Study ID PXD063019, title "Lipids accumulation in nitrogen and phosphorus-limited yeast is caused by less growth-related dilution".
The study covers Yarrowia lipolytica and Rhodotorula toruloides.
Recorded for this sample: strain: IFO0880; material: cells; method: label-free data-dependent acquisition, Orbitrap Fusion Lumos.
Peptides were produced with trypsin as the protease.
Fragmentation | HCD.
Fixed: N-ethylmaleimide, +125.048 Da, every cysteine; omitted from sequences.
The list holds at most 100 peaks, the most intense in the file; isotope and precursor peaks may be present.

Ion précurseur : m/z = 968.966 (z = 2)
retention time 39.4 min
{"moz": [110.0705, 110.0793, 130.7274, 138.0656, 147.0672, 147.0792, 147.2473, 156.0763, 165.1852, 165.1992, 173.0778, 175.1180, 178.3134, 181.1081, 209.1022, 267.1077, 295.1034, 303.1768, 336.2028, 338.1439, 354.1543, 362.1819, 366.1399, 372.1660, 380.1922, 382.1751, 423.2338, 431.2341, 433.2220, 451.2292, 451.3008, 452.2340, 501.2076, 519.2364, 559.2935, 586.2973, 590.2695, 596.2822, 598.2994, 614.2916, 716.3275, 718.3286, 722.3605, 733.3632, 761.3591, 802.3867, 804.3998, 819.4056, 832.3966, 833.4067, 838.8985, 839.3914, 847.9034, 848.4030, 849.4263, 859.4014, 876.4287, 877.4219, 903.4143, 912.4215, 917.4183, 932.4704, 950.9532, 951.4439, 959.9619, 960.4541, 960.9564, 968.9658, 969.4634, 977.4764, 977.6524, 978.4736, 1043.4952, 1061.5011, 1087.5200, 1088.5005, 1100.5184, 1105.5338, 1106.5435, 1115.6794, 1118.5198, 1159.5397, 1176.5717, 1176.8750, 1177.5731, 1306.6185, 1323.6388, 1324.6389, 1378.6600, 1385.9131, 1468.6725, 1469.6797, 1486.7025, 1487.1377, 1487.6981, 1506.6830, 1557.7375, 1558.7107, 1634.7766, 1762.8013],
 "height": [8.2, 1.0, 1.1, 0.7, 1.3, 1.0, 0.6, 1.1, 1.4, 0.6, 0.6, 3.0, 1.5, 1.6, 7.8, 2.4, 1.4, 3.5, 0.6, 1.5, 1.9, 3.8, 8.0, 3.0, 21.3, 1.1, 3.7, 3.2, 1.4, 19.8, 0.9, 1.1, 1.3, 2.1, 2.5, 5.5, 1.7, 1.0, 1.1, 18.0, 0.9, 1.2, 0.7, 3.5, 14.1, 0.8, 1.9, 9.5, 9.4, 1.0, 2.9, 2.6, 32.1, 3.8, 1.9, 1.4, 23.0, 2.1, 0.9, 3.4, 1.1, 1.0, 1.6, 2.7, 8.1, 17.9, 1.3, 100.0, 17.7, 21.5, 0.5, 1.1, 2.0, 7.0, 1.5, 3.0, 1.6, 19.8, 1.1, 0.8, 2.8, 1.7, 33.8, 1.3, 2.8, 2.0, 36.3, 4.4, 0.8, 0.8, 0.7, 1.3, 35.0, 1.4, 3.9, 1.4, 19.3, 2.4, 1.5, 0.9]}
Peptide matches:
- LEHAYFAQTGPYQQGAR (prob. 99%)
Monoisotopic mass: 1935.9228 Da | Bonds covered: 15 of 16 | Neutral mass: 1935.917 Da | Order not fixed by the main ion series: G15-A16
Fragment ions:
110.0705,imm(H)
175.1180,y1+
181.1081,int(HA-CO)
209.1022,int(HA)
267.1077,int(EH)
303.1768,y3+
338.1439,int(EHA)
362.1819,b3-H2O+
372.1660,int(HAY)
380.1922,b3+
382.1751,int(AYF)
423.2338,a4+
431.2341,y4+
433.2220,b4-H2O+
451.2292,b4+
452.2340,b4+ 13C
501.2076,int(EHAY)
519.2364,int(HAYF)
559.2935,y5+
586.2973,a5+
596.2822,b5-H2O+
614.2916,b5+
722.3605,y6+
733.3632,a6+
761.3591,b6+
802.3867,y7-NH3+
804.3998,a7+
819.4056,y7+
832.3966,b7+
833.4067,b7+ 13C
838.8985,y15-H2O++
847.9034,y15++
848.4030,y15++ 13C
859.4014,y8-NH3+
876.4287,y8+
903.4143,y16-H2O++
912.4215,y16++
959.9619,parent-H2O++
960.4541,b8+
968.9658,parent++
969.4634,parent++ 13C
977.4764,y9+
978.4736,y9+ 13C
1043.4952,b9-H2O+
1061.5011,b9+
1087.5200,y10-H2O+
1088.5005,y10-NH3+
1100.5184,b10-H2O+
1105.5338,y10+
1106.5435,y10+ 13C
1118.5198,b10+
1159.5397,y11-NH3+
1176.5717,y11+
1177.5731,y11+ 13C
1306.6185,y12-NH3+
1323.6388,y12+
1324.6389,y12+ 13C
1469.6797,y13-NH3+
1486.7025,y13+
1487.6981,y13+ 13C
1506.6830,b13+
1557.7375,y14+
1762.8013,b16+